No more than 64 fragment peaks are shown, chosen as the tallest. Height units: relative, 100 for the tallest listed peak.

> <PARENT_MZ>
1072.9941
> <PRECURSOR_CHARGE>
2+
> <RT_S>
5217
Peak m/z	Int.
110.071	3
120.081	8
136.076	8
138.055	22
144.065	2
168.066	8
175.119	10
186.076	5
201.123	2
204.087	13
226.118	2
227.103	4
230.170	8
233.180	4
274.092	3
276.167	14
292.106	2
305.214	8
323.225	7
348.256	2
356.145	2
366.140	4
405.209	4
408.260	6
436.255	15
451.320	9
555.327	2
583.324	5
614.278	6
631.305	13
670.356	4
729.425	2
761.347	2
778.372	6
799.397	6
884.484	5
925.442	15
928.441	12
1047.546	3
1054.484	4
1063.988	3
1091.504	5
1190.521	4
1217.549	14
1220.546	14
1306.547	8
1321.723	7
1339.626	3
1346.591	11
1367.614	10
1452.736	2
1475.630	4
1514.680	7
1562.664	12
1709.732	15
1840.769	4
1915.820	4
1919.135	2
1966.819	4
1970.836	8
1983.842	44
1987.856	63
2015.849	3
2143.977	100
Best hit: [TMTpro]-MFSEEYEFFPEETR
Match confidence: very strong, 99%
Alternative assignments: n/a
PTMs: a TMTpro tag on the N-terminus; Formula: C92[13C]7H138N18[15N]2O31S; Mass error: +0.2 ppm; Stretches of unproven order: P10-E11
Marked peaks:
imm(F)	120.081
imm(Y)	136.076
y1	175.119
y2	276.167
tag ion	305.214
int. PEE	356.145
y3	405.209
a1	408.260
b1	436.255
a2	555.327
b2	583.324
y5-NH3	614.278
y5	631.305
b3	670.356
y6-NH3	761.347
y6	778.372
b4	799.397
y7	925.442
b5	928.441
y8	1054.484
p-H2O 2+	1063.988
b6	1091.504
y9	1217.549
b7	1220.546
a8	1339.626
y10	1346.591
b8	1367.614
y11	1475.630
b9	1514.680
y12	1562.664
y13	1709.732

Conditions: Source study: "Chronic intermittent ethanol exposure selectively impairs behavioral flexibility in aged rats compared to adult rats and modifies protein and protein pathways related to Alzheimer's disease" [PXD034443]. Sample organism: Rattus norvegicus. Sample conditions: material: hippocampus; time: young adult (8 weeks old at start); tmt mix: ethanol gavage and water gavage rats; fraction: 16. Protein digestion was performed with trypsin. Mass spectrometer used: Q Exactive HF.